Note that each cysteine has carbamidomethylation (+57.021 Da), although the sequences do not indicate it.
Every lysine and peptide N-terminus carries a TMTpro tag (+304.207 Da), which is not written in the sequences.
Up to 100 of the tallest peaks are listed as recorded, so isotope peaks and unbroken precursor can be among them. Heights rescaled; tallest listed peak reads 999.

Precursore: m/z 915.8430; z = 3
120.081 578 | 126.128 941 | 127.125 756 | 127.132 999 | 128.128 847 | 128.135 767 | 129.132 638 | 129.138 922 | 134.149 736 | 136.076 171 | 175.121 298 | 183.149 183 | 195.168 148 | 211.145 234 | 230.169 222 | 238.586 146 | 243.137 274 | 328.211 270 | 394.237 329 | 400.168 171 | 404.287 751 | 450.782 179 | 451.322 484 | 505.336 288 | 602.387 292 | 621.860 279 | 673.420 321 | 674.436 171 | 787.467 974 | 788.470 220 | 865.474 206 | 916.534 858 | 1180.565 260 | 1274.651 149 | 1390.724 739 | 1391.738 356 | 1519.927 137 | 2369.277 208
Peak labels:
immonium F	120.081
tag reporter	126.128
tag reporter	127.125
tag reporter	127.132
tag reporter	128.128
tag reporter	128.135
tag reporter	129.132
tag reporter	129.138
tag reporter	134.149
y1	175.121
internal LP-CO	183.149
internal LP	211.145
internal LE	243.137
b1	404.287
b3	602.387
b4	673.420
b5	787.467
b5 iso1	788.470
y7	865.474
y10	1180.565
y12	1390.724
y12 iso1	1391.738
Top hit: VPTANLENVLPLAEDFTEILSR
ID confidence: 90%
Modifications: only the fixed ones; Theoretical neutral mass: 2744.4921 Da; Mass error: +5.5 ppm; Protein's organism: Mus musculus; Measured neutral mass: 2744.507 Da; Order not fixed by the main ion series: P2-T3, L6-L10, P11-L12, A13-D15, F16-S21

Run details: Taxon: Mus musculus. Sample details: material: medial prefrontal cortex. Digested with trypsin. The mass spectrometer used for acquisition was Orbitrap Fusion Lumos.